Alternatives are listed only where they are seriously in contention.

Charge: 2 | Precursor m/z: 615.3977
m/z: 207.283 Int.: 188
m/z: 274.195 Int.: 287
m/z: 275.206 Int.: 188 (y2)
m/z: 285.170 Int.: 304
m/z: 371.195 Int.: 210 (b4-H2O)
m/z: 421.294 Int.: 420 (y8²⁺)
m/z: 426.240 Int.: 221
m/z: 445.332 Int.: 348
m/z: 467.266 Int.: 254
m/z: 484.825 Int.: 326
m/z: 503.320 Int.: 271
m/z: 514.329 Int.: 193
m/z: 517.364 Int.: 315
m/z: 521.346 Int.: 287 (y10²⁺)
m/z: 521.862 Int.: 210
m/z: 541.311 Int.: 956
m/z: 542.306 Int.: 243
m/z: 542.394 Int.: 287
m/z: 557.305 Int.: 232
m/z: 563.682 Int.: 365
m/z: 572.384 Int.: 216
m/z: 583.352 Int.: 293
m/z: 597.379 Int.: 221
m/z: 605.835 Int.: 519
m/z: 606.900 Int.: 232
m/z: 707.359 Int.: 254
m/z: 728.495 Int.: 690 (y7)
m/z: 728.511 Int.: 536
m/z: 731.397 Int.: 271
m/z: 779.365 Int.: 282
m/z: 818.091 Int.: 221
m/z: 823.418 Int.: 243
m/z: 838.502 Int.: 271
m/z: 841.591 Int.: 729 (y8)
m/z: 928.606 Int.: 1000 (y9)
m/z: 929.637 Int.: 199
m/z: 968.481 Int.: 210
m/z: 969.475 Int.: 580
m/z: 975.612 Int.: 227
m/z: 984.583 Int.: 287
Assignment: STISLLVAGLKK (confidence 90%)
Modifications: none; Chemical formula: C56H104N14O16; Theoretical neutral mass: 1228.7755 Da; Error: +4.4 ppm; Matched intensity: 26%; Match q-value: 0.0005; Protein's organism: Bos taurus; Measured neutral mass: 1228.781 Da

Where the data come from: Source organism: Bos taurus. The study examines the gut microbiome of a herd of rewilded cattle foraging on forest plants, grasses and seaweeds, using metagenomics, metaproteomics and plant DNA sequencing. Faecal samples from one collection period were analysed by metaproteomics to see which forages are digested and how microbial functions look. The sample: material: feces; setting: rewilded free-ranging herd, forest and coastal foraging; extract: microbial cell protein, in-gel tryptic digest. Proteins were subjected to digestion with trypsin. Acquisition was done on timsTOF Pro.